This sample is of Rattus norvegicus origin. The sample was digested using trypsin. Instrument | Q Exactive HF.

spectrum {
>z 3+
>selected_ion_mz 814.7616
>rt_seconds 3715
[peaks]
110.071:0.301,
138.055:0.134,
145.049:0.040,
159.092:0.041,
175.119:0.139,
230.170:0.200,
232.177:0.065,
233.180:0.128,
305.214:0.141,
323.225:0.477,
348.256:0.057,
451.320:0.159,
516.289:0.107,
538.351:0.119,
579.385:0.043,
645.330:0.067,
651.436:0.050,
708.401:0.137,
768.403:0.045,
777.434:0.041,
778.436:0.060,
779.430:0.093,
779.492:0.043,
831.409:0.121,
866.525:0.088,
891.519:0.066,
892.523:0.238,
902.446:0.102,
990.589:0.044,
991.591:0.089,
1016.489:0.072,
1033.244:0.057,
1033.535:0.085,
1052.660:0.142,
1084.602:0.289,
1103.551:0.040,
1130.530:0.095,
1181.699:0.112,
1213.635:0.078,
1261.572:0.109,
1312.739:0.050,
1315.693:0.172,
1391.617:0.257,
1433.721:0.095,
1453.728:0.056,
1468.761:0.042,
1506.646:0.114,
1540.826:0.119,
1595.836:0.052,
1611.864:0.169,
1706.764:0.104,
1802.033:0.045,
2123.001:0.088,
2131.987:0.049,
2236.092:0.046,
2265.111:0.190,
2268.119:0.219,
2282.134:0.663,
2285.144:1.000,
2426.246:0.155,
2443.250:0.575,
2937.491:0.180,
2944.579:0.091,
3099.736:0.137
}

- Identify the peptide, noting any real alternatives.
  - [TMTpro]-K[TMTpro]SIDEMNNAWENLNR - 0.99

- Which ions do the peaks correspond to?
  imm. W 159.092, y1 175.119, tag ion 305.214, y4 516.289, y5 645.330, y6 831.409, y7 902.446, y8 1016.489, b4 1052.660, y9 1130.530, b5 1181.699, y10 1261.572, b6 1312.739, b8 1540.826, b9 1611.864